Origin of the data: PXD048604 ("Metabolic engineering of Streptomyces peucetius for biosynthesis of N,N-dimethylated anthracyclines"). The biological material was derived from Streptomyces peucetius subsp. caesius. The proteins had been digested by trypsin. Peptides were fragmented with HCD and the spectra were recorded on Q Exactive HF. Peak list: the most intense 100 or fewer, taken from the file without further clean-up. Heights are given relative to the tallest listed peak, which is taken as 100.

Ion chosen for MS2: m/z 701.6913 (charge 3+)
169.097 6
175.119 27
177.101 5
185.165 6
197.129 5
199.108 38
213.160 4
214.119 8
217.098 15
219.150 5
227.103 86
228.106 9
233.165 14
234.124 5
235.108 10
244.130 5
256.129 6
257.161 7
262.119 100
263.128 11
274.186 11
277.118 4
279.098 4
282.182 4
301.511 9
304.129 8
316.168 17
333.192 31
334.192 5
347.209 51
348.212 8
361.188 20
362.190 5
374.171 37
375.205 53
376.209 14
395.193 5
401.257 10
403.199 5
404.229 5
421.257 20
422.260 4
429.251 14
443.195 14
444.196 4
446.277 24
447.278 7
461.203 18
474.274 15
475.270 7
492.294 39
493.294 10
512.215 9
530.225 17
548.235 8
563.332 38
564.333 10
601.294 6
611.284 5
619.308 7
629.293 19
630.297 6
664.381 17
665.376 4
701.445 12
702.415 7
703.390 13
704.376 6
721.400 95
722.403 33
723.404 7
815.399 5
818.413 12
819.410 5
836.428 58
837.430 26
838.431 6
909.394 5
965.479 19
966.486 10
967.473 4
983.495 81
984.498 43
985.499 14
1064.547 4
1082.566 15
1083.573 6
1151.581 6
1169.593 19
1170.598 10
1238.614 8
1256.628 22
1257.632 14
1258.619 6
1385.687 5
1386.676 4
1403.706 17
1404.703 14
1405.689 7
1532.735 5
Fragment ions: {"175.119": "y1 +R", "274.186": "y2 +V", "421.257": "y3 +F", "492.294": "y4 +A", "563.332": "y5 +A", "664.381": "y6 +T", "721.400": "y7 +G", "836.428": "y8 +D", "983.495": "y9 +F", "1082.566": "y10 +V", "1169.593": "y11 +S", "1256.628": "y12 +S", "1403.706": "y13 +F", "1532.735": "y14 +E", "815.399": "y15^2 +P", "262.119": "b3 +GGF", "375.205": "b4 +I", "474.274": "b5 +V", "257.161": "y2-17", "404.229": "y3-17", "475.270": "y4-17", "703.390": "y7-18", "704.376": "y7-17", "818.413": "y8-18", "965.479": "y9-18", "1064.547": "y10-18", "1151.581": "y11-18", "1238.614": "y12-18", "1385.687": "y13-18", "234.124": "a3", "347.209": "a4", "446.277": "a5", "185.165": "int(IV-28)", "197.129": "int(VP)", "199.108": "int(PE-28)", "213.160": "int(IV)", "217.098": "int(FS-18)", "227.103": "int(PE)", "235.108": "int(FS)", "244.130": "int(TAA)", "277.118": "int(EF)", "374.171": "int(PEF)", "461.203": "int(PEFS)", "548.235": "int(PEFSS)", "228.106": "int(PE) M+1", "348.212": "a4 M+1", "376.209": "b4 M+1", "422.260": "y3 M+1", "447.278": "a5 M+1", "493.294": "y4 M+1", "564.333": "y5 M+1", "722.403": "y7 M+1", "723.404": "y7 M+2", "819.410": "y8-18 M+1", "837.430": "y8 M+1", "838.431": "y8 M+2", "966.486": "y9-18 M+1", "984.498": "y9 M+1", "985.499": "y9 M+2", "1083.573": "y10 M+1", "1170.598": "y11 M+1", "1257.632": "y12 M+1", "1404.703": "y13 M+1"}
Candidate: GGFIVPEFSSVFDGTAAFVR (99%)
Elemental formula: C99H143N23O28 | Calculated mass: 2102.0473 Da | Bonds covered: 17 of 19 | Protein match: Mannose-1-phosphate guanyltransferase (OGH68_05600, A0ABY6IHB4) | Position in protein: 443-462 | Protein's organism: Streptomyces peucetius | Measured neutral mass: 2102.052 Da | Order taken from the database: G1-F3